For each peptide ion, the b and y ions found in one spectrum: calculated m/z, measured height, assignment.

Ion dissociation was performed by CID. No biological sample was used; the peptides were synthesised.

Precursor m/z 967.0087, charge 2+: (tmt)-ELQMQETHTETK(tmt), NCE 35
Peak: 359.213 / 150 b1
Peak: 376.276 / 410 y1
Peak: 472.297 / 110 b2
Peak: 473.264 / 270 y6(2+)
Peak: 477.323 / 20 y2
Peak: 537.785 / 30 y7(2+)
Peak: 600.355 / 40 b3
Peak: 601.814 / 270 y8(2+)
Peak: 613.805 / 20 b8(2+)
Peak: 667.335 / 10 y9(2+)
Peak: 728.851 / 20 b10(2+)
Peak: 731.396 / 10 b4
Peak: 779.374 / 30 b11(2+)
Peak: 787.906 / 20 y11(2+)
Peak: 844.473 / 40 y5
Peak: 859.455 / 1000 b5
Peak: 945.520 / 510 y6
Peak: 1074.563 / 580 y7
Peak: 1089.545 / 40 b7
Peak: 1202.621 / 20 y8
Peak: 1226.604 / 20 b8
Peak: 1327.651 / 10 b9
Peak: 1333.662 / 50 y9
Peak: 1461.720 / 130 y10
Peak: 1557.742 / 330 b11
Peak: 1574.805 / 110 y11

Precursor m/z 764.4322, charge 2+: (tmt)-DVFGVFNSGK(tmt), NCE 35
Peak: 345.197 / 670 b1
Peak: 376.276 / 230 y1
Peak: 433.297 / 200 y2
Peak: 444.266 / 540 b2
Peak: 520.329 / 330 y3
Peak: 591.334 / 510 b3
Peak: 592.337 / 180 y9(2+)
Peak: 634.372 / 430 y4
Peak: 648.355 / 400 b4
Peak: 747.424 / 1000 b5
Peak: 781.441 / 870 y5
Peak: 880.509 / 190 y6
Peak: 894.492 / 300 b6
Peak: 937.530 / 680 y7
Peak: 1008.535 / 180 b7
Peak: 1084.599 / 700 y8
Peak: 1095.567 / 120 b8
Peak: 1152.589 / 90 b9
Peak: 1183.667 / 340 y9

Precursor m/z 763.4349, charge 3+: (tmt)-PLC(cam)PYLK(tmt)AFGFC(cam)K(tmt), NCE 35
Peak: 376.276 / 60 y1
Peak: 440.307 / 50 b2
Peak: 536.306 / 50 y2
Peak: 600.338 / 90 b3
Peak: 658.383 / 130 y7(2+)
Peak: 665.901 / 190 b7(2+)
Peak: 683.375 / 110 y3
Peak: 697.390 / 1000 b4
Peak: 701.420 / 150 b8(2+)
Peak: 714.926 / 40 y8(2+)
Peak: 740.396 / 180 y4
Peak: 774.954 / 60 b9(2+)
Peak: 796.457 / 20 y9(2+)
Peak: 803.465 / 60 b10(2+)
Peak: 844.984 / 290 y10(2+)
Peak: 860.454 / 40 b5
Peak: 876.999 / 60 b11(2+)
Peak: 887.465 / 110 y5
Peak: 924.999 / 150 y11(2+)
Peak: 957.015 / 30 b12(2+)
Peak: 958.502 / 100 y6
Peak: 973.538 / 30 b6
Peak: 981.541 / 30 y12(2+)
Peak: 1315.760 / 20 y7
Peak: 1688.960 / 10 y10

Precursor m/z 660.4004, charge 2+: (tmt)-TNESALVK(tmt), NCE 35
Peak: 330.236 / 20 y4(2+)
Peak: 331.218 / 220 b1
Peak: 376.276 / 1000 y1
Peak: 445.261 / 200 b2
Peak: 475.344 / 560 y2
Peak: 495.295 / 30 y7(2+)
Peak: 574.303 / 690 b3
Peak: 588.428 / 400 y3
Peak: 732.373 / 450 b5
Peak: 746.497 / 690 y5
Peak: 845.457 / 730 b6
Peak: 875.540 / 180 y6
Peak: 944.525 / 720 b7
Peak: 989.583 / 420 y7

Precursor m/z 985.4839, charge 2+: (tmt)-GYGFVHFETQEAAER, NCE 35
Peak: 287.192 / 40 b1
Peak: 304.162 / 20 y2
Peak: 375.199 / 20 y3
Peak: 446.236 / 300 y4
Peak: 450.255 / 150 b2
Peak: 507.276 / 220 b3
Peak: 519.274 / 30 b7(2+)
Peak: 540.751 / 10 y9(2+)
Peak: 575.278 / 70 y5
Peak: 583.795 / 90 b8(2+)
Peak: 609.281 / 20 y10(2+)
Peak: 634.319 / 40 b9(2+)
Peak: 654.345 / 800 b4
Peak: 658.815 / 20 y11(2+)
Peak: 698.348 / 100 b10(2+)
Peak: 703.337 / 70 y6
Peak: 732.349 / 10 y12(2+)
Peak: 753.413 / 720 b5
Peak: 760.860 / 40 y13(2+)
Peak: 762.870 / 170 b11(2+)
Peak: 798.388 / 170 b12(2+)
Peak: 804.385 / 490 y7
Peak: 833.907 / 150 b13(2+)
Peak: 842.392 / 40 y14(2+)
Peak: 890.472 / 540 b6
Peak: 898.428 / 150 b14(2+)
Peak: 933.427 / 290 y8
Peak: 1037.541 / 220 b7
Peak: 1080.496 / 560 y9
Peak: 1166.583 / 340 b8
Peak: 1217.555 / 1000 y10
Peak: 1267.631 / 50 b9
Peak: 1316.623 / 350 y11
Peak: 1395.689 / 60 b10
Peak: 1463.691 / 110 y12
Peak: 1520.713 / 200 y13
Peak: 1524.732 / 180 b11
Peak: 1595.769 / 50 b12
Peak: 1666.806 / 40 b13
Peak: 1683.776 / 50 y14
Peak: 1795.849 / 220 b14

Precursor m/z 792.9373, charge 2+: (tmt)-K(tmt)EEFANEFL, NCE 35
Peak: 496.794 / 70 b4(2+)
Peak: 532.313 / 80 b5(2+)
Peak: 587.428 / 40 b1
Peak: 589.335 / 330 b6(2+)
Peak: 653.856 / 790 b7(2+)
Peak: 716.471 / 40 b2
Peak: 727.390 / 1000 b8(2+)
Peak: 845.513 / 40 b3
Peak: 992.582 / 30 b4
Peak: 1063.619 / 50 b5
Peak: 1177.662 / 30 b6
Peak: 1306.704 / 30 b7

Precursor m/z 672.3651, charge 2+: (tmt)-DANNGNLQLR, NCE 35
Peak: 288.203 / 80 y2
Peak: 345.197 / 1000 b1
Peak: 416.234 / 340 b2
Peak: 464.752 / 450 y8(2+)
Peak: 500.270 / 10 y9(2+)
Peak: 529.346 / 140 y4
Peak: 530.277 / 410 b3
Peak: 643.389 / 140 y5
Peak: 644.320 / 520 b4
Peak: 700.410 / 310 y6
Peak: 701.342 / 280 b5
Peak: 814.453 / 220 y7
Peak: 815.385 / 670 b6
Peak: 928.469 / 30 b7
Peak: 928.496 / 810 y8
Peak: 999.533 / 980 y9
Peak: 1056.527 / 600 b8
Peak: 1169.611 / 420 b9